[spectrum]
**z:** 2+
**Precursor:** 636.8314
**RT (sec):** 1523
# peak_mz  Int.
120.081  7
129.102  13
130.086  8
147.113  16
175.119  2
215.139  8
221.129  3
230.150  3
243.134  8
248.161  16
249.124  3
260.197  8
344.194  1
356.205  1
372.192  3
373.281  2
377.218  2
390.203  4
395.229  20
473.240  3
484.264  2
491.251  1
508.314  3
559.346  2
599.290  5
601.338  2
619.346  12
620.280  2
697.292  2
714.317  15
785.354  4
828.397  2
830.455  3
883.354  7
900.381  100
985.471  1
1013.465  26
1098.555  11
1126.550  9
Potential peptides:
1. RAQQDDADILK	0.99
Chemical formula: C52H89N17O20
Intensity explained: 68%
Precursor neutral mass: 1271.648 Da
Assigned peaks:
m/z 129.102: y1-H2O
m/z 130.086: y1-NH3
m/z 147.113: y1
m/z 260.197: y2
m/z 356.205: b3
m/z 373.281: y3
m/z 484.264: b4
m/z 559.346: y5
m/z 599.290: b5
m/z 697.292: b6-NH3
m/z 714.317: b6
m/z 785.354: b7
m/z 883.354: b8-NH3
m/z 900.381: b8
m/z 985.471: a9
m/z 1013.465: b9
m/z 1098.555: a10
m/z 1126.550: b10

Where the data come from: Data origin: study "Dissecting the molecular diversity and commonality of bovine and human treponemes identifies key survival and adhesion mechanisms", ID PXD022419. Sample details: organism: Treponema phagedenis; material: cell pellet. Cleavage enzyme: trypsin. What were the spectra measured on? Q Exactive.